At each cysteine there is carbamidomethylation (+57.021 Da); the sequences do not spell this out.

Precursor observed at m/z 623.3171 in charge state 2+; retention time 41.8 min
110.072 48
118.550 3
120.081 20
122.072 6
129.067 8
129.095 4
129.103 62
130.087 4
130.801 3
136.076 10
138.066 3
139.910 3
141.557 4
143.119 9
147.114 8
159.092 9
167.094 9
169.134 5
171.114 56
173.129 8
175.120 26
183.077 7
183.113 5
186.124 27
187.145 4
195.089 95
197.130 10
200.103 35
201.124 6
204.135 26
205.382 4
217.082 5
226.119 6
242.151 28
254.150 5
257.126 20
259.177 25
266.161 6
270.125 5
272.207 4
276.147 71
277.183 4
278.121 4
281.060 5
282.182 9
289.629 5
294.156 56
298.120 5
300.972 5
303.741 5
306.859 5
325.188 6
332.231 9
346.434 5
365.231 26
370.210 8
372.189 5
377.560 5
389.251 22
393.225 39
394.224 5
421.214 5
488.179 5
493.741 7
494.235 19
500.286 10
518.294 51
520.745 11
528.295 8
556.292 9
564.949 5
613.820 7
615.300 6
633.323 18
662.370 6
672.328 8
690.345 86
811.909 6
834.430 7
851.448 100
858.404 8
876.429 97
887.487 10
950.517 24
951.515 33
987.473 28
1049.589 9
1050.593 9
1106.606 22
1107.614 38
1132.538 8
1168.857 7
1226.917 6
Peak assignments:
y1: 147.114
y2: 204.135
y3: 332.231
y4: 389.251
y5: 518.294
y6: 633.323
y7: 690.345
y8: 876.429
y11: 1132.538
b2: 171.114
b3: 242.151
b4: 370.210
b5: 556.292
y1-H2O: 129.103
y1-NH3: 130.087
y2-H2O: 186.124
y5-H2O: 500.286
y7-H2O: 672.328
y9-H2O++: 493.741
y9-NH3++: 494.235
a2: 143.119
a5: 528.295
GAQ internal: 257.126
EGKG internal: 372.189
WGDE internal: 488.179
imm(W): 159.092
Shortlist:
* LGAQWGDEGKGK (99%)
Mods: none
Calculated mass: 1244.6149 Da
Precursor mass error: +3.8 ppm
Matched intensity: 39%
Bond coverage: 11 of 11
Residues whose order the peaks leave open: none

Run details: The specimen is from Homo sapiens. Fragmentation mode: HCD.